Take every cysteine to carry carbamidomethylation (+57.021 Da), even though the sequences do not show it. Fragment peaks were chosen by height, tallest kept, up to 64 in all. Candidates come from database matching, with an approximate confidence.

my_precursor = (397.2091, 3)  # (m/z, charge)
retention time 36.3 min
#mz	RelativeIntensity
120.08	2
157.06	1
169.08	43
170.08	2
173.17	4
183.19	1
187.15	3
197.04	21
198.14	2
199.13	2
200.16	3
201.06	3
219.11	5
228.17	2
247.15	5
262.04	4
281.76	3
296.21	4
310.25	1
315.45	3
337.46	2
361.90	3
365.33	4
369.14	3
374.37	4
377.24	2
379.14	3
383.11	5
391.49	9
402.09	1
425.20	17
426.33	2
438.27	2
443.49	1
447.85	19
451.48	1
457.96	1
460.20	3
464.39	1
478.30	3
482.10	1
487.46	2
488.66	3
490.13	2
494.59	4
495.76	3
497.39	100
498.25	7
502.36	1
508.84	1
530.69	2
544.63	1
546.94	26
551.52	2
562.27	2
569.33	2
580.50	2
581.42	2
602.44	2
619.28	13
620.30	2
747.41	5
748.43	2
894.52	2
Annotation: 120.08 imm F; 169.08 a2; 197.04 b2; 262.04 y2; 281.76 y4++; 296.21 b3; 383.11 b7++; 391.49 precursor-H2O+++; 425.20 y3; 426.33 y3 isotope; 447.85 y7++; 497.39 y8++; 546.94 y9++; 562.27 y4; 619.28 y5; 620.30 y5 isotope; 894.52 y7
Best candidate: PVVFQGHYSR 0.99
Modified residues: none; Elemental formula: C55H80N16O14; Error: +1.2 ppm; Cleavages seen: 7 of 9; Neutral mass: 1188.605 Da; Order not fixed by the main ion series: F4-Q5, S9-R10

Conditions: Sample organism: Cutibacterium granulosum DSM 20700. Proteins were cut into peptides with trypsin. Measured on Orbitrap Fusion Lumos (CID). Fragment m/z values are accurate only to about 0.5.